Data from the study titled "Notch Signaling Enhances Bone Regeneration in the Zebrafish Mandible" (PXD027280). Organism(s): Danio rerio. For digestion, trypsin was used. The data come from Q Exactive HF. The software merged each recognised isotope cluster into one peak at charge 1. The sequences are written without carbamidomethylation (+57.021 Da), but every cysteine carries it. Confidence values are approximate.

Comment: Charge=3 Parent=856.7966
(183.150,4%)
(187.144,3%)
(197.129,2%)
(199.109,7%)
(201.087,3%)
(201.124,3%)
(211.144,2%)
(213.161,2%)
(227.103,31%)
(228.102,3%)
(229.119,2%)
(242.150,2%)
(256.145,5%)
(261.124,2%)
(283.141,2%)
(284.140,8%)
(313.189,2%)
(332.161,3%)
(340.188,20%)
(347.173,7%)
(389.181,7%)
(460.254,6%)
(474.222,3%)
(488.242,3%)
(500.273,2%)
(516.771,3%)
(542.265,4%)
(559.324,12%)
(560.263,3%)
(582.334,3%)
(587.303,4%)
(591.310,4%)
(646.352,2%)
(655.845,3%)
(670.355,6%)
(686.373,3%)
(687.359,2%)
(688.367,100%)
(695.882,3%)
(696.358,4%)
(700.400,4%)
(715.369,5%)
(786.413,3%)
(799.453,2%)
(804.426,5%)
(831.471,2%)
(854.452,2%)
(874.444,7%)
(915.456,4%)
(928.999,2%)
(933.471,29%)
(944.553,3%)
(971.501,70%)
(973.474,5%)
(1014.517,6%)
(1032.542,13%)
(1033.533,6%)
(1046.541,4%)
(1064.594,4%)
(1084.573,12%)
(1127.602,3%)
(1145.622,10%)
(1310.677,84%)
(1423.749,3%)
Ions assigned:
| m/z | ion |
|---|---|
| 591.310 | y5 |
| 688.367 | y6 +P |
| 874.444 | y7 +W |
| 971.501 | y8 +P |
| 1084.573 | y9 +L |
| 1310.677 | y11 +PE |
| 655.845 | y11 2+ |
| 1423.749 | y12 +L |
| 347.173 | b3 +FAQ |
| 460.254 | b4 +L |
| 559.324 | b5 +V |
| 646.352 | b6 +S |
| 804.426 | b8 +SA |
| 933.471 | b9 +E |
| 1032.542 | b10 +V |
| 1145.622 | b11 +L |
| 670.355 | y6-H2O |
| 1046.541 | y19-NH3 2+ |
| 715.369 | b7-H2O |
| 786.413 | b8-H2O |
| 915.456 | b9-H2O |
| 1014.517 | b10-H2O |
| 1127.602 | b11-H2O |
| 183.150 | internal LP-CO |
| 199.109 | internal PE-CO |
| 201.087 | internal AE |
| 201.124 | internal EV-CO |
| 211.144 | internal LP |
| 213.161 | internal LV |
| 227.103 | internal PE |
| 229.119 | internal EV |
| 242.150 | internal QL |
| 256.145 | internal PW-CO |
| 284.140 | internal PW |
| 313.189 | internal AQL |
| 340.188 | internal LPE |
| 542.265 | internal PPAFE |
Shortlist:
1. FAQLVSSAEVLLPELPWPPAFEK, probability 99%
Modifications: none | Calculated monoisotopic mass: 2567.3676 Da | Share of listed intensity explained: 85% | Taxon: Danio rerio | Precursor neutral mass: 2567.368 Da